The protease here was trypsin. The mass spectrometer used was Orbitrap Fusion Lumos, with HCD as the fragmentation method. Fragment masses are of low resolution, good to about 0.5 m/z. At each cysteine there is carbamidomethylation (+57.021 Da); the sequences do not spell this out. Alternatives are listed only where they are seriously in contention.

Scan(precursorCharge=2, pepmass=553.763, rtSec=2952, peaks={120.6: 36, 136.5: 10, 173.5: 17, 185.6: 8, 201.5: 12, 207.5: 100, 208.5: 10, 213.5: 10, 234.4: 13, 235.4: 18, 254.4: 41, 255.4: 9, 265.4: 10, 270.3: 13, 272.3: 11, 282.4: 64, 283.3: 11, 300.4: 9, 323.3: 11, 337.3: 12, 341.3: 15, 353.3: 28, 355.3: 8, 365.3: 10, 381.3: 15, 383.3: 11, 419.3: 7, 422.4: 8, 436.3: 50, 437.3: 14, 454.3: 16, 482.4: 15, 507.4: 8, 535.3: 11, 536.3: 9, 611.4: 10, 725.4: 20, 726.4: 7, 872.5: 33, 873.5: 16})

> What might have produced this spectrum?
SFFNETFSK, 99%

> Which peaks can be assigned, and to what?
- 381.3: y3
- 482.4: y4
- 611.4: y5
- 725.4: y6
- 872.5: y7
- 726.4: b6

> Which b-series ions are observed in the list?
b6.